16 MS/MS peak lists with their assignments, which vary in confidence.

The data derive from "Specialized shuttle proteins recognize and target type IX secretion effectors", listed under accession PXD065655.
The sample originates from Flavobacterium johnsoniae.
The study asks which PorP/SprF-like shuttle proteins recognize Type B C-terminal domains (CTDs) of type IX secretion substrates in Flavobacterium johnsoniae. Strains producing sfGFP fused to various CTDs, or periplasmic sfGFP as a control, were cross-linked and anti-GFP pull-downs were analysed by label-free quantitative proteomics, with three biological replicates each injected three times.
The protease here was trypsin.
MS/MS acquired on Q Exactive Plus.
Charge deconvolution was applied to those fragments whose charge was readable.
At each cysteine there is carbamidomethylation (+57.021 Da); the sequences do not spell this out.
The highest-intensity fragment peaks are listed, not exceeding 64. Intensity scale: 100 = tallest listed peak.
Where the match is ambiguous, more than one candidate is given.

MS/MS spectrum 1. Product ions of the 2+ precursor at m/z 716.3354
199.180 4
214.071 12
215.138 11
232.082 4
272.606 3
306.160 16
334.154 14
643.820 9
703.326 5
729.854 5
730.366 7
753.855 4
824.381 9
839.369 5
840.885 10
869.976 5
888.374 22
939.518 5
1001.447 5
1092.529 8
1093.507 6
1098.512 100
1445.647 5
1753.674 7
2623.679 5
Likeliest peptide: FWPIYNAYDDK - 0.90
Matched peaks: 1098.512: y9+; 888.374: y7+; 306.160: a2+; 334.154: b2+; 1001.447: y8+

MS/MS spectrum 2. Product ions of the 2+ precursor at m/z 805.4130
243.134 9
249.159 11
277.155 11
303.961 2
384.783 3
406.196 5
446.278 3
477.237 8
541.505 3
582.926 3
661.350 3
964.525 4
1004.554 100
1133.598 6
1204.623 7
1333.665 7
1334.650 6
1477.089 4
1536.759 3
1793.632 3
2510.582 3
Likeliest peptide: YLEAEPGQYITVAR - 0.90
Matched peaks: 1004.554: y9+; 277.155: b2+; 249.159: a2+; 243.134: int LE; 477.237: b4+; 1204.623: y11+; 1333.665: y12+; 1133.598: y10+; 406.196: b3+; 446.278: y4+

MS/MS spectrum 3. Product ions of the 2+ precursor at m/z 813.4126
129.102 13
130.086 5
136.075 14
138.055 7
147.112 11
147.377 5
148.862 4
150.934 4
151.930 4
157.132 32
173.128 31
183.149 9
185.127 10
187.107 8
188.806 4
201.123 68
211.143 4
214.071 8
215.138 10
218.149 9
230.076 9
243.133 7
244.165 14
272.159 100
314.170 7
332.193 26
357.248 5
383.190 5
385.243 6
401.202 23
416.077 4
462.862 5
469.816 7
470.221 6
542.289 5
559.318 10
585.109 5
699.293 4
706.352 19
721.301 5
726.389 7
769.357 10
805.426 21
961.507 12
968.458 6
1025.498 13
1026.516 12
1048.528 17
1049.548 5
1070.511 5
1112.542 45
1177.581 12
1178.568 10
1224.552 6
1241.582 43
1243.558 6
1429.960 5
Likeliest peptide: SLAIESGYVM(ox)NINAK - 0.99
Matched peaks: 272.159: b3+; 201.123: b2+; 1112.542: y10+; 1241.582: y11+; 157.132: int LA-CO; 173.128: a2+; 332.193: y3+; 401.202: int AIES; 805.426: y7+; 706.352: y6+; 136.075: Imm-Y; 244.165: a3+; 1025.498: y9+; 129.102: y1-H2O+; 961.507: y9-CH4SO+; 1177.581: y11-CH4SO+; 147.112: y1+; 215.138: int IE-CO; 559.318: y5+; 185.127: int LA; 218.149: y2+; 314.170: int AIE; 243.133: int IE; 385.243: b4+; 1224.552: y11-NH3+; 357.248: a4+; 130.086: y1-NH3+; 542.289: y5-NH3+

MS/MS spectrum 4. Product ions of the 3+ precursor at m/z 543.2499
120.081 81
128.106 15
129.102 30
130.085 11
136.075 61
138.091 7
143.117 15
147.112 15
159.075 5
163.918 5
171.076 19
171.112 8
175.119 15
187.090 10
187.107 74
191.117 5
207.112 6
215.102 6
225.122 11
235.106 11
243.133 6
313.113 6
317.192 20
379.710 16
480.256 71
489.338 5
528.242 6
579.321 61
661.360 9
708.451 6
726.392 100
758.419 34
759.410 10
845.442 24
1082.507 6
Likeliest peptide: DVDNDGNTAFVYAAR - 0.90
Matched peaks: 726.392: y6+; 120.081: Imm-F; 187.107: a2+; 480.256: y4+; 579.321: y5+; 136.075: Imm-Y; 317.192: y3+; 175.119: y1+; 235.106: int YA; 215.102: b2+; 207.112: int YA-CO

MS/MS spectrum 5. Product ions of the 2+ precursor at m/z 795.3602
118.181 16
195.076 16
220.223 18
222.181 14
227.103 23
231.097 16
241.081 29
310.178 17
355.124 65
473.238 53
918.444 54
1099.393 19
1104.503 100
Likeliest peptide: EEGGLGEACTIYYK - 0.90
Matched peaks: 1104.503: y9+; 355.124: b4-H2O+; 918.444: y7+; 473.238: y3+; 241.081: b2-H2O+; 310.178: y2+; 231.097: a2+

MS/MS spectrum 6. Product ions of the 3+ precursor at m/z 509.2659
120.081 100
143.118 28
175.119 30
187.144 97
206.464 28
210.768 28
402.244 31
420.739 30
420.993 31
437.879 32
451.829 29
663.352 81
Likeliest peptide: TIDFCLLNFGGIR - 0.90
Matched peaks: 120.081: Imm-F; 187.144: a2+; 663.352: y6+; 402.244: y4+; 175.119: y1+

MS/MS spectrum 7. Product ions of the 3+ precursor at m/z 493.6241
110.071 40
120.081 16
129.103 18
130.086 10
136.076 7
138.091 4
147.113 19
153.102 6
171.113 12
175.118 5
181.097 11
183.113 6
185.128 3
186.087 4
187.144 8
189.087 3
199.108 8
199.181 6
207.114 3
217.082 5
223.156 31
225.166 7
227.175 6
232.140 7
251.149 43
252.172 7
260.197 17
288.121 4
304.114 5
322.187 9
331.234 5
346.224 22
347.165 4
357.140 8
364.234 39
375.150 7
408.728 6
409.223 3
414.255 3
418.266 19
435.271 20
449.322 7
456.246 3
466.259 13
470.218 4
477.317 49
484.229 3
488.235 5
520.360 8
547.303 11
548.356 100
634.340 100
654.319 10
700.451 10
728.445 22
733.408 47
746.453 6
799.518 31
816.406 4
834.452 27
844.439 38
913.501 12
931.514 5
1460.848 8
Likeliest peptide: HILIAPTVSESALK - 0.99
Matched peaks: 548.356: b5+; 634.340: y6+; 477.317: b4+; 733.408: y7+; 251.149: b2+; 110.071: Imm-H; 364.234: b3+; 223.156: a2+; 834.452: y8+; 728.445: b7-H2O+; 346.224: b3-H2O+; 147.113: y1+; 418.266: y4+; 129.103: y1-H2O+; 260.197: y2+; 466.259: y9++; 171.113: int PT-CO; 913.501: y9-H2O+; 547.303: y5+; 181.097: int PT-H2O; 130.086: y1-NH3+; 199.108: int PT; 520.360: a5+; 375.150: int SESA; 449.322: a4+; 408.728: y8-H2O++; 199.181: int IL-CO; 746.453: b7+; 227.175: int IL; 217.082: int SE; 931.514: y9+; 331.234: y3+; 304.114: int SES; 288.121: int ESA; 189.087: int SE-CO; 185.128: int IA; 409.223: y8-NH3++; 414.255: b8-H2O++

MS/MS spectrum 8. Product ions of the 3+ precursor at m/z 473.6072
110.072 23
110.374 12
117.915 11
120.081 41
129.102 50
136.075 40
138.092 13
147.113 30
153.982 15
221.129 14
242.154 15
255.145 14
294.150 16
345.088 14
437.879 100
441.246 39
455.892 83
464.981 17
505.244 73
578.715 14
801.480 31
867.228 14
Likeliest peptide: KPLLYSVIPNM(ox)K - 0.90
Matched peaks: 505.244: y4+; 129.102: y1-H2O+; 136.075: Imm-Y; 441.246: y4-CH4SO+; 801.480: b7+; 147.113: y1+; 294.150: y2+

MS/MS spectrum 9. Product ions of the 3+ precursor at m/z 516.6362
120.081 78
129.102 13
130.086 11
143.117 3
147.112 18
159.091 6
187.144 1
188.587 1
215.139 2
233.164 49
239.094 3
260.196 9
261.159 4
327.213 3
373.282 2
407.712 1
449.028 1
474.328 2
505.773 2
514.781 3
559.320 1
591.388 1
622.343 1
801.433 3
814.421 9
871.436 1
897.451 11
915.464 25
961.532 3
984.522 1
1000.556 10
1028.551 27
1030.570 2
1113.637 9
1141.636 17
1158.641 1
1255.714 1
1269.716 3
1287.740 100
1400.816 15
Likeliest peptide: FIGLRPNFETLIK - 0.99
Matched peaks: 1287.740: y11+; 120.081: Imm-F; 233.164: a2+; 147.112: y1+; 1400.816: y12+; 129.102: y1-H2O+; 130.086: y1-NH3+; 260.196: y2+; 261.159: b2+; 961.532: y8+; 327.213: int GLR; 373.282: y3+; 474.328: y4+; 215.139: int TL; 559.320: y9++; 187.144: y3++

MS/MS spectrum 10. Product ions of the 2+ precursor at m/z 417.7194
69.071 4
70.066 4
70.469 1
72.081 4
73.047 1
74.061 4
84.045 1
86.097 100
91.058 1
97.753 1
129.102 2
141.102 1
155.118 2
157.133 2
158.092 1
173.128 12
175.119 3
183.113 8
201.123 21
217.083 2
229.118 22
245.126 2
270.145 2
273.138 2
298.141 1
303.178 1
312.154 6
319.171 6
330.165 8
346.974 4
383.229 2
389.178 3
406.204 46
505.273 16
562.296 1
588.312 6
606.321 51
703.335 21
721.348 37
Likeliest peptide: IDTVSGSR - 0.99
Matched peaks: 86.097: Imm-L/I; 606.321: y6+; 406.204: y4+; 721.348: y7+; 229.118: b2+; 201.123: a2+; 703.335: y7-H2O+; 505.273: y5+; 330.165: b3+; 588.312: y6-H2O+; 312.154: b3-H2O+; 319.171: y3+; 74.061: Imm-T; 72.081: Imm-V; 175.119: y1+; 389.178: y4-NH3+; 217.083: int DT; 245.126: y2-NH3+; 158.092: y1-NH3+

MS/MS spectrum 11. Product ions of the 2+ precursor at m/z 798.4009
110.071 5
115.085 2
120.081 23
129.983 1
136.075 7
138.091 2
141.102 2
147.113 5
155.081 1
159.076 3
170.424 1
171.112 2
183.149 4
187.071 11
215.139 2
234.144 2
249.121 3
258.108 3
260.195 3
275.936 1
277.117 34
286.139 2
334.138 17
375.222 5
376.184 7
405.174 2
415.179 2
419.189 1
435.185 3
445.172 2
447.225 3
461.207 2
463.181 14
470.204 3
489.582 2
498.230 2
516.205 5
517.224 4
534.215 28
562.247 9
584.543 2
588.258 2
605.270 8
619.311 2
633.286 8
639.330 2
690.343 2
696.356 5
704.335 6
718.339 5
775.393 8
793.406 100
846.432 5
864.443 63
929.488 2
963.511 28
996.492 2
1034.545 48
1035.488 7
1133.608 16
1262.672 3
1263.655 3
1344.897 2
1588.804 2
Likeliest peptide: GEFEVAVAPGTYDIK - 0.99
Matched peaks: 793.406: y7+; 864.443: y8+; 1034.545: y10+; 277.117: int EF; 963.511: y9+; 534.215: int PGTYD; 120.081: Imm-F; 334.138: b3+; 1133.608: y11+; 463.181: b4+; 187.071: b2+; 562.247: b5+; 775.393: y7-H2O+; 633.286: b6+; 136.075: Imm-Y; 376.184: int FEV; 846.432: y8-H2O+; 375.222: y3+; 696.356: y6+; 147.113: y1+; 249.121: int EF-CO; 1262.672: y12+; 260.195: y2+; 435.185: a4+; 447.225: int FEVA; 159.076: a2+; 445.172: b4-H2O+; 171.112: int VA; 639.330: y5+; 419.189: int PGTY; 155.081: int PG

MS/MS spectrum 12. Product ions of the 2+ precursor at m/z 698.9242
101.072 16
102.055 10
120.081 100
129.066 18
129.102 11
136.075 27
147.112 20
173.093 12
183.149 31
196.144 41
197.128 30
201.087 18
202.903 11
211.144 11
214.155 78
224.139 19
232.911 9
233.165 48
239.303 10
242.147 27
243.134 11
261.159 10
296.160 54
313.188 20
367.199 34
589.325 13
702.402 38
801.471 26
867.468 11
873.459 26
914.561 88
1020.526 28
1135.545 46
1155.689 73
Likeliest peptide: QIAAVLVLLEAEK - 0.99
Matched peaks: 914.561: y8+; 214.155: a2+; 1155.689: y11+; 296.160: b3-NH3+; 702.402: y6+; 367.199: b4-NH3+; 242.147: b2+; 801.471: y7+; 313.188: b3+; 147.112: y1+; 224.139: b2-H2O+; 201.087: int EA; 101.072: a1+; 589.325: y5+; 173.093: int EA-CO; 129.102: y1-H2O+; 243.134: int LE; 102.055: Imm-E

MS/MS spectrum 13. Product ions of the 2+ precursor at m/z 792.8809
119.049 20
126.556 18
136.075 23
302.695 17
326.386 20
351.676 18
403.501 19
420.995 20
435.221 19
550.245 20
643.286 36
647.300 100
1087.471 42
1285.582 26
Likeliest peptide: ISFSDPDVTNSQFK - 0.60; alternatively none of these - 0.40
Matched peaks: 647.300: b6+; 550.245: b5+; 435.221: b4+

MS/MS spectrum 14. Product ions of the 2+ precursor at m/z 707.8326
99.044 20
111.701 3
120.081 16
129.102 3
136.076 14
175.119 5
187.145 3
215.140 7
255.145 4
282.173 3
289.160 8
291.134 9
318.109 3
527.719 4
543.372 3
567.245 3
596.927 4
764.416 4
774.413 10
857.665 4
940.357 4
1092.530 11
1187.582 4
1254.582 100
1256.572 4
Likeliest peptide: KESEMMRFSNR - 0.60; alternatively none of these - 0.40
Matched peaks: 120.081: Imm-F; 289.160: y2+; 175.119: y1+

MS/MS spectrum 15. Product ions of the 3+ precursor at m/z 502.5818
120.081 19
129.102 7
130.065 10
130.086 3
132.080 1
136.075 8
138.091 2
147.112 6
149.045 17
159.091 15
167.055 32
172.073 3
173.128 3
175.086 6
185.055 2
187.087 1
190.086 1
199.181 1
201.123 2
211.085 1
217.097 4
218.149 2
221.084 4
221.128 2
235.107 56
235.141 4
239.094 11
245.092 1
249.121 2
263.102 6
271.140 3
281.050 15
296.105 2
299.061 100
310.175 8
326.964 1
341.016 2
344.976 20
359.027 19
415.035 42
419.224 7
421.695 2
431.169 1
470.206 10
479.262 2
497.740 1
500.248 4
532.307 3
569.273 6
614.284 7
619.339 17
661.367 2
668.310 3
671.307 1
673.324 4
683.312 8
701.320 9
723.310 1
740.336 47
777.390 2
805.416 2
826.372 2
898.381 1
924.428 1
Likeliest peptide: RLDDNSWSISNAK - 0.55; alternatively RIDDNSWSISNAK - 0.40
The I/L forms fit the peaks equally well.
Matched peaks, taking the likeliest candidate: 619.339: y6+; 159.091: Imm-W; 701.320: b6+; 683.312: b6-H2O+; 310.175: y6++; 614.284: b5+; 419.224: y4+; 129.102: y1-H2O+; 147.112: y1+; 500.248: b4+; 673.324: a6+; 130.086: y1-NH3+; 532.307: y5+; 805.416: y7+; 201.123: y2-NH3+; 218.149: y2+; 671.307: b12-H2O++

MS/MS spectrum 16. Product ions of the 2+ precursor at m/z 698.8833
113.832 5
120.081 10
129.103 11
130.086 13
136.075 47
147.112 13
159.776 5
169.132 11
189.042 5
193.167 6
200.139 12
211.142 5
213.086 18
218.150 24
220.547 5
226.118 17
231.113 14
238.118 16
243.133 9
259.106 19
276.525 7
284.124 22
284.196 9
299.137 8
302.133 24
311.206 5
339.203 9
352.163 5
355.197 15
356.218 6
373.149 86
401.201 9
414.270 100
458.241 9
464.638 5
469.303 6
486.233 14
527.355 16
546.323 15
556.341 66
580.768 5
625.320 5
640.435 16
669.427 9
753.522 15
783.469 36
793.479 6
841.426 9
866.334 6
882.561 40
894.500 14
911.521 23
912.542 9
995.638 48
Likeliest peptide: (pyro)-QFNLQNLPQIAK - 0.99
Matched peaks: 373.149: b3+; 556.341: y5+; 783.469: y7+; 218.150: y2+; 911.521: y8+; 259.106: b2+; 894.500: y8-NH3+; 231.113: a2+; 486.233: b4+; 147.112: y1+; 130.086: y1-NH3+; 200.139: y2-H2O+; 129.103: y1-H2O+; 120.081: Imm-F; 339.203: int LPQ; 669.427: y6+; 458.241: a4+